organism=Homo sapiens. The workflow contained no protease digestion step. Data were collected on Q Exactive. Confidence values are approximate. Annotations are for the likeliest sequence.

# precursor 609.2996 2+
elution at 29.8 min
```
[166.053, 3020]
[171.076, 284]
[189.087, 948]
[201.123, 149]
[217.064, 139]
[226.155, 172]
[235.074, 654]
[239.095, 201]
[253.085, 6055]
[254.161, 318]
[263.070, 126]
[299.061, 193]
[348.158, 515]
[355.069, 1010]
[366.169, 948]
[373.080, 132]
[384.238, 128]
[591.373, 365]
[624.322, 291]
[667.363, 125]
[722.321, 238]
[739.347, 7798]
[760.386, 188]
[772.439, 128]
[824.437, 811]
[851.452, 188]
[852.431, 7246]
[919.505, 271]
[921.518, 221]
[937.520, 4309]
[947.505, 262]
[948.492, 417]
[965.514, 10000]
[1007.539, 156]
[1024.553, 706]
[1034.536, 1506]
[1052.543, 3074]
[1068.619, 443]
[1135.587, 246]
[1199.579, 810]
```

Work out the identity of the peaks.
- 166.053: y1
- 189.087: y2-CH4SO
- 201.123: internal LS
- 235.074: y2-H2O
- 253.085: y2
- 254.161: b2
- 348.158: y3-H2O
- 366.169: y3
- 624.322: b6
- 722.321: b7-NH3
- 739.347: b7
- 824.437: a8
- 852.431: b8
- 937.520: a9
- 947.505: b9-H2O
- 948.492: b9-NH3
- 965.514: b9
- 1024.553: a10
- 1034.536: b10-H2O
- 1052.543: b10

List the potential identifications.
RPQGGQDILSM[Oxidation] [99%]

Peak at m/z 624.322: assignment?
The peak at m/z 624.322 is assigned to b6, which represents the first 6 residues (RPQGGQ), charge 1+.